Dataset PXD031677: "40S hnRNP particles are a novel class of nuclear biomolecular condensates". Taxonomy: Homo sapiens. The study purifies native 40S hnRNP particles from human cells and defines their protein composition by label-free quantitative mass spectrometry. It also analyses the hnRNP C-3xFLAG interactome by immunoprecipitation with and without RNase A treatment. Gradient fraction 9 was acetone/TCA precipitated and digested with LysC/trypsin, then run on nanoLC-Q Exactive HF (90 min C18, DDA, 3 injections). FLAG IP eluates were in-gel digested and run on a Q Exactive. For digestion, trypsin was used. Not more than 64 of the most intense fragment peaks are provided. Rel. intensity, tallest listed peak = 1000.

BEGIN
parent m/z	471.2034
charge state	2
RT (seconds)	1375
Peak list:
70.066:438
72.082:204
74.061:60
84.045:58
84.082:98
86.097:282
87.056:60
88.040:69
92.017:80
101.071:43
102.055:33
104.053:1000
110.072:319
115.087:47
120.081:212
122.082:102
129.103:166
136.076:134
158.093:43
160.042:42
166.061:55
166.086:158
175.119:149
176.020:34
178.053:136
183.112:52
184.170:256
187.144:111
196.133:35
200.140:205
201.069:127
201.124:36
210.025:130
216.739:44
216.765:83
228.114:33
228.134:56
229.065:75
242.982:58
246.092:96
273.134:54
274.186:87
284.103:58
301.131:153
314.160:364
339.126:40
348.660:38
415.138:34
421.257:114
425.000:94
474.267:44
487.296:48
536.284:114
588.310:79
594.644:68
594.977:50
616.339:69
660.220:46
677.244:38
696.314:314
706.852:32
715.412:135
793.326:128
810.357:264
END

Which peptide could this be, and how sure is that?
MNC[Carbamidomethyl]DRVF (prob. 0.99)

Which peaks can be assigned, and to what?
y1 = 166.086 | y3 = 421.257 | y4 = 536.284 | y5 = 696.314 | y5(2+) = 348.660 | y6 = 810.357 | b2 = 246.092 | b5 = 677.244 | b5(2+) = 339.126 | y6-NH3 = 793.326 | b2-NH3 = 229.065 | b5-NH3 = 660.220 | immonium V = 72.082 | immonium N = 87.056 | immonium D = 88.040 | immonium M = 104.053 | immonium F = 120.081

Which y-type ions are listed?
y1, y3, y4, y5 and y6.

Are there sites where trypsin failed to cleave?
1 missed, following R5.

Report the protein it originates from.
Heterogeneous nuclear ribonucleoprotein L (HNRNPL, P14866), residues 394 to 400.

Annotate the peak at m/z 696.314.
Peak m/z 696.314 -> y5: the last 5 residues (CDRVF), charge 1+.